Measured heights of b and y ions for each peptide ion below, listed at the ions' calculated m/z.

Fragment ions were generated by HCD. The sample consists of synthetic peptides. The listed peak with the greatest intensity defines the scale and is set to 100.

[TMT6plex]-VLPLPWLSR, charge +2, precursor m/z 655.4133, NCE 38
175.119; 38 <y1>
262.151; 7 <y2>
329.239; 100 <b1>
329.687; 2 <y5 2+>
442.323; 82 <b2>
539.375; 8 <b3>
561.314; 2 <y4>
652.460; 71 <b4>
658.367; 21 <y5>
771.451; 4 <y6>
868.504; 73 <y7>
935.592; 10 <b6>
981.588; 40 <y8>
1048.676; 3 <b7>
1135.708; 5 <b8>

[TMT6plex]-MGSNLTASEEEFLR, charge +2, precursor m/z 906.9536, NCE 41
175.119; 100 <y1>
288.203; 15 <y2>
361.211; 34 <b1>
418.232; 30 <b2>
435.271; 37 <y3>
455.219; 5 <y7 2+>
505.264; 22 <b3>
564.314; 34 <y4>
619.307; 74 <b4>
693.357; 26 <y5>
732.391; 40 <b5>
822.399; 5 <y6>
833.439; 29 <b6>
904.476; 19 <b7>
909.431; 9 <y7>
980.468; 12 <y8>
991.508; 12 <b8>
1081.516; 12 <y9>
1120.551; 9 <b9>
1194.600; 6 <y10>
1249.593; 8 <b10>
1308.643; 4 <y11>
1378.636; 6 <b11>
1395.675; 3 <y12>
1452.697; 10 <y13>

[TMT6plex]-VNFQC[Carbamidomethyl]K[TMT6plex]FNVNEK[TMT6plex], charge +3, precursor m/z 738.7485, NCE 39
329.239; 90 <b1>
376.276; 100 <y1>
443.282; 69 <b2>
505.318; 46 <y2>
590.350; 34 <b3>
618.352; 43 <b6 2+>
619.361; 90 <y3>
668.903; 7 <y7 2+>
691.886; 25 <b7 2+>
718.430; 66 <y4>
748.918; 87 <y8 2+>
798.442; 18 <b9 2+>
812.948; 18 <y9 2+>
832.473; 45 <y5>
855.464; 9 <b10 2+>
878.439; 18 <b5>
886.482; 15 <y10 2+>
919.985; 9 <b11 2+>
943.503; 24 <y11 2+>
979.541; 22 <y6>

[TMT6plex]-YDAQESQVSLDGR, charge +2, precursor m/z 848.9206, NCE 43
175.119; 15 <y1>
232.140; 100 <y2>
347.167; 4 <y3>
393.234; 12 <b1>
460.251; 2 <y4>
508.260; 44 <b2>
547.283; 5 <y5>
579.298; 17 <b3>
646.352; 3 <y6>
707.356; 17 <b4>
774.410; 1 <y7>
836.399; 11 <b5>
861.442; 6 <y8>
923.431; 7 <b6>
990.485; 1 <y9>
1051.489; 5 <b7>
1189.581; 8 <y11>
1304.608; 2 <y12>

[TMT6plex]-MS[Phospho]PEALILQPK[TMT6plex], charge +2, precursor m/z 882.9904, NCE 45
361.211; 31 <b1>
376.276; 28 <y1>
473.328; 100 <y2>
528.209; 5 <b2>
601.387; 6 <y3>
714.471; 6 <y4>
754.304; 4 <b4>
825.342; 5 <b5>
827.555; 3 <y5>
938.426; 3 <b6>
1011.676; 2 <y7>
1051.510; 1 <b7>

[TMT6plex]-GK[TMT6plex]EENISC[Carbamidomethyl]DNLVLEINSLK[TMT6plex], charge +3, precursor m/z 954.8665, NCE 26
376.276; 20 <y1>
387.250; 1 <b3 2+>
451.771; 3 <b4 2+>
489.360; 8 <y2>
508.792; 1 <b5 2+>
523.326; 2 <y7 2+>
565.335; 7 <b6 2+>
576.392; 12 <y3>
608.851; 4 <b7 2+>
688.866; 3 <b8 2+>
690.435; 35 <y4>
746.379; 34 <b9 2+>
803.401; 28 <b10 2+>
803.519; 19 <y5>
859.943; 74 <b11 2+>
902.535; 2 <b4>
909.477; 100 <b12 2+>
924.011; 2 <y14 2+>
932.561; 31 <y6>
966.019; 45 <b13 2+>
981.032; 5 <y15 2+>
1030.540; 60 <b14 2+>
1045.646; 47 <y7>
1087.082; 23 <b15 2+>
1129.662; 2 <b6>
1144.104; 13 <b16 2+>
1144.714; 18 <y8>
1187.620; 7 <b17 2+>
1216.694; 2 <b7>
1244.162; 6 <b18 2+>
1257.798; 3 <y9>
1371.841; 6 <y10>
1486.868; 1 <y11>
1733.931; 1 <y13>
1817.947; 2 <b12>

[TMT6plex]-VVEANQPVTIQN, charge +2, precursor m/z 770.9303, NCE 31
133.061; 3 <y1>
261.119; 35 <y2>
329.239; 7 <b1>
374.203; 5 <y3>
428.307; 11 <b2>
475.251; 3 <y4>
557.350; 19 <b3>
628.387; 18 <b4>
671.372; 6 <y6>
742.430; 28 <b5>
870.488; 100 <b6>
967.541; 4 <b7>
1066.609; 16 <b8>
1167.657; 9 <b9>
1280.741; 2 <b10>

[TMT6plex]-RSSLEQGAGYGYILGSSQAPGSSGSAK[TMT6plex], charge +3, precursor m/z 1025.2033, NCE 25
460.256; 40 <y8 2+>
919.505; 80 <y8>
1042.534; 40 <b18 2+>
1078.053; 100 <b19 2+>

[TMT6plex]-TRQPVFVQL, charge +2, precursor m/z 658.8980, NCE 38
132.102; 5 <y1>
260.160; 12 <y2>
331.218; 2 <b1>
356.719; 8 <b4 2+>
359.229; 2 <y3>
406.253; 39 <b5 2+>
479.787; 100 <b6 2+>
487.319; 10 <b2>
529.321; 52 <b7 2+>
593.351; 52 <b8 2+>
615.378; 6 <b3>
702.419; 3 <y6>
811.499; 14 <b5>
958.567; 33 <b6>
986.578; 4 <y8>
1057.636; 15 <b7>

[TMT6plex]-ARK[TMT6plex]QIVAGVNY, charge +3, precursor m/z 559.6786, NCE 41
182.081; 17 <y1>
296.124; 5 <y2>
407.787; 3 <b3 2+>
457.308; 2 <b2>
471.816; 9 <b4 2+>
528.358; 17 <b5 2+>
577.892; 24 <b6 2+>
613.411; 34 <b7 2+>
641.922; 100 <b8 2+>
691.456; 12 <b9 2+>
748.477; 13 <b10 2+>
1282.836; 3 <b8>

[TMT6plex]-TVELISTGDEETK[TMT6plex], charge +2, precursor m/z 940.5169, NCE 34
331.218; 51 <b1>
376.276; 36 <y1>
430.286; 43 <b2>
477.323; 42 <y2>
559.329; 96 <b3>
606.366; 24 <y3>
672.413; 100 <b4>
735.409; 57 <y4>
785.497; 78 <b5>
850.436; 10 <y5>
872.529; 25 <b6>
907.457; 32 <y6>
973.577; 8 <b7>
1008.505; 28 <y7>
1030.598; 4 <b8>
1095.537; 81 <y8>
1145.625; 25 <b9>
1208.621; 32 <y9>
1274.668; 6 <b10>
1321.705; 17 <y10>
1403.710; 6 <b11>
1450.747; 12 <y11>
1504.758; 3 <b12>
1549.816; 6 <y12>

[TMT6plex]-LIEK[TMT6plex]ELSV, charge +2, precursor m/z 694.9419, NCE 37
205.118; 4 <y2>
343.254; 75 <b1>
456.338; 34 <b2>
471.823; 17 <b4 2+>
536.344; 100 <b5 2+>
585.381; 32 <b3>
592.886; 55 <b6 2+>
636.402; 38 <b7 2+>
804.503; 18 <y5>
933.545; 18 <y6>
1046.630; 21 <y7>
1071.681; 2 <b5>

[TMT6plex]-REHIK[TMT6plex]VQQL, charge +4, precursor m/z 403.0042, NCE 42
132.102; 23 <y1>
193.639; 8 <b1 2+>
218.129; 4 <b3 3+>
258.161; 23 <b2 2+>
326.690; 100 <b3 2+>
374.910; 67 <b5 3+>
383.232; 17 <b4 2+>
407.933; 21 <b6 3+>
450.619; 17 <b7 3+>
493.305; 2 <b8 3+>
515.314; 10 <b2>
561.861; 10 <b5 2+>
611.395; 2 <b6 2+>
652.373; 13 <b3>
675.424; 1 <b7 2+>
765.457; 5 <b4>